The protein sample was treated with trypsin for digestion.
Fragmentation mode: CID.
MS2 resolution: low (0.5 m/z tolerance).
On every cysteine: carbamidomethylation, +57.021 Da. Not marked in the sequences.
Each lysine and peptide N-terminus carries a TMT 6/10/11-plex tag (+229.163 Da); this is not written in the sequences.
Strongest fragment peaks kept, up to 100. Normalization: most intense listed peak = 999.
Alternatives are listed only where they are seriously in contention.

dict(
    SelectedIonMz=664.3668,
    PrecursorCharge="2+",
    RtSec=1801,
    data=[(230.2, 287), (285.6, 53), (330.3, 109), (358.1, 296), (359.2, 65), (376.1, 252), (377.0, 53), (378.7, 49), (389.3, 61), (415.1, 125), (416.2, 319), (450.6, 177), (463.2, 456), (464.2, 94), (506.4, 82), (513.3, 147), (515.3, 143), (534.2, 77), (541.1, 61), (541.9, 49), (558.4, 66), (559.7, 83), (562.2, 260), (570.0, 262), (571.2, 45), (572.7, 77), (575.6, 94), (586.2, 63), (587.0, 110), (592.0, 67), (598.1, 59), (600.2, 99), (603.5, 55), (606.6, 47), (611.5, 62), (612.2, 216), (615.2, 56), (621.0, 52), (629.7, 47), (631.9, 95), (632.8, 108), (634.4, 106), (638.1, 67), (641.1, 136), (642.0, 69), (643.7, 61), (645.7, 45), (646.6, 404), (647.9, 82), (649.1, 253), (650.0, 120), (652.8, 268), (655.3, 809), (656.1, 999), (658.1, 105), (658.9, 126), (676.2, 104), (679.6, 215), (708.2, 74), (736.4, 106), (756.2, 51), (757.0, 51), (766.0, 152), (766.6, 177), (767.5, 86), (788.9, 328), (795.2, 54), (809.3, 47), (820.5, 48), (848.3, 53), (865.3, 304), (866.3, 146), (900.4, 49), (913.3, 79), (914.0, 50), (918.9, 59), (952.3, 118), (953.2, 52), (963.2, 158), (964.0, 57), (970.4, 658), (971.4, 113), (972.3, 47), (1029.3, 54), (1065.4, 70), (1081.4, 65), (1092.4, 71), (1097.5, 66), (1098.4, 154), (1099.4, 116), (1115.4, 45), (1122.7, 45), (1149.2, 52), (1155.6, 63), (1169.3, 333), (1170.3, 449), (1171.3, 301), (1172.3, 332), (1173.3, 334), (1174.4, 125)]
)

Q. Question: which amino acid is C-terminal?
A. K, that is, lysine.

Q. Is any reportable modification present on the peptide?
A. Modifications to report: none.

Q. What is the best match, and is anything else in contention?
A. QGFSSESK
Assignment confidence: high

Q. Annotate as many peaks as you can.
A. 358.1 -> b1, 376.1 -> y1, 377.0 -> y1+i, 415.1 -> b2, 463.2 -> y2, 464.2 -> y2+i, 534.2 -> a3, 562.2 -> b3, 649.1 -> b4, 650.0 -> b4+i, 655.3 -> precursor-18^2, 656.1 -> precursor-17^2, 736.4 -> b5, 848.3 -> b6-17, 865.3 -> b6, 866.3 -> b6+i, 913.3 -> y6, 952.3 -> b7, 953.2 -> b7+i, 970.4 -> y7, 971.4 -> y7+i